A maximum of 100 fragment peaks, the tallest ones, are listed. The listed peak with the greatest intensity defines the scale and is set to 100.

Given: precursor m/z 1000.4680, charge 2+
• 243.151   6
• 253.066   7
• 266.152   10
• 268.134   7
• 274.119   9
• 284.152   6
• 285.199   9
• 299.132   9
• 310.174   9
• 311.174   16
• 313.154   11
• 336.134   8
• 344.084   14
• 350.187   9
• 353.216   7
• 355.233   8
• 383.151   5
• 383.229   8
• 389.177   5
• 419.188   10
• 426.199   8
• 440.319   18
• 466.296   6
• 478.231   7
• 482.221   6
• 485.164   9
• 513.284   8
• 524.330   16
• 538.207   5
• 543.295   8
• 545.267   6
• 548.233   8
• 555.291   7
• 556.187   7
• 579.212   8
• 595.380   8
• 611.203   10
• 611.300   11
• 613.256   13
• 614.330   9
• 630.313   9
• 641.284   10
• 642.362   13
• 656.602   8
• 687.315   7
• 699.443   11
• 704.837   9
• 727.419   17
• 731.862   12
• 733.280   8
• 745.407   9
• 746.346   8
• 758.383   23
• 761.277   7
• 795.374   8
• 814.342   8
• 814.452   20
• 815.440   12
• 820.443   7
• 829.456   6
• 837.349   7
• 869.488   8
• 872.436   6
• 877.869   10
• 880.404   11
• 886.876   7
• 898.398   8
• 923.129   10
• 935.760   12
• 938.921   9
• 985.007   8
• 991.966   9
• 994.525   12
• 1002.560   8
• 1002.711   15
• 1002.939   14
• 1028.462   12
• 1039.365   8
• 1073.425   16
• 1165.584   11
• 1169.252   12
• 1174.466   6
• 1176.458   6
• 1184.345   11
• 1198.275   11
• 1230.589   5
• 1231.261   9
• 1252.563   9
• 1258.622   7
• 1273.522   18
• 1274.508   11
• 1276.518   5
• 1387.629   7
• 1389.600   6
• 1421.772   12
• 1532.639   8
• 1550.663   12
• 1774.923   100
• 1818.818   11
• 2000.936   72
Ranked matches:
1. ALGLLC[Carbamidomethyl]VVTNC[Carbamidomethyl]GEGMDYK | high, 90%
Mods: carbamidomethylation on C6 and carbamidomethylation on C11; Chemical formula: C84H138N22O28S3; Calculated monoisotopic mass: 1998.9213 Da; Intensity explained: 10%; Bonds covered: 7 of 17; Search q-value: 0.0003; Organism: Mus musculus; Residues the ladder does not order: A1-L4, C6-V7, T9-G12, G14-D16, Y17-K18
Fragment annotation:
310.17 y2
355.23 b4
579.21 y10-NH3²⁺
613.26 y5
727.42 b7
814.34 y14-H2O²⁺
991.97 precursor-NH3²⁺
1174.47 y10
1258.62 b12
1273.52 y11
1532.64 y13

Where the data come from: In terms of species, the sample is from Mus musculus. Enzyme used for proteolysis: trypsin. Recorded on timsTOF Pro. The peak lists were processed by MaxQuant, which moves fragments of known charge to their 1+ m/z.